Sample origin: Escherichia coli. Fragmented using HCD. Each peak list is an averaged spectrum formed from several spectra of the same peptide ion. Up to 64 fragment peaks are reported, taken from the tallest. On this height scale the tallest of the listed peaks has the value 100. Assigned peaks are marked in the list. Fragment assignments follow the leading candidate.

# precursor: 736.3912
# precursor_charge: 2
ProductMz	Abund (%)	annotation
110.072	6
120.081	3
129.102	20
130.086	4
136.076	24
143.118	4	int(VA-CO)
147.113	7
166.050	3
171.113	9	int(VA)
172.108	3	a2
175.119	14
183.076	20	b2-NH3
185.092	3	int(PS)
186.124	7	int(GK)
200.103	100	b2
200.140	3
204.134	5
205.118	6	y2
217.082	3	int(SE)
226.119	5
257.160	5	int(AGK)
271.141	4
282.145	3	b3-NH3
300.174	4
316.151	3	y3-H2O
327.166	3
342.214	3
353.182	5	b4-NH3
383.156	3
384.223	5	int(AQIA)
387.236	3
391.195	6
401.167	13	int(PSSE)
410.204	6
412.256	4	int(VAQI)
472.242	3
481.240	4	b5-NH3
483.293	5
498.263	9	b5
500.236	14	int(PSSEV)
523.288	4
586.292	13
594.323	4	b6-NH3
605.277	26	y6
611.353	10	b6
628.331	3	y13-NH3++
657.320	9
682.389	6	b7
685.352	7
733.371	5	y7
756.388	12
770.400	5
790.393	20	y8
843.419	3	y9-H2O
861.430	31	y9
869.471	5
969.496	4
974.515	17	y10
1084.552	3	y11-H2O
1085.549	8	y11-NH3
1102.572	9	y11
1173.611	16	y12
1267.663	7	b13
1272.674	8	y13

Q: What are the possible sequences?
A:
- AQVAQIAGKPSSEVS: almost certain, 99%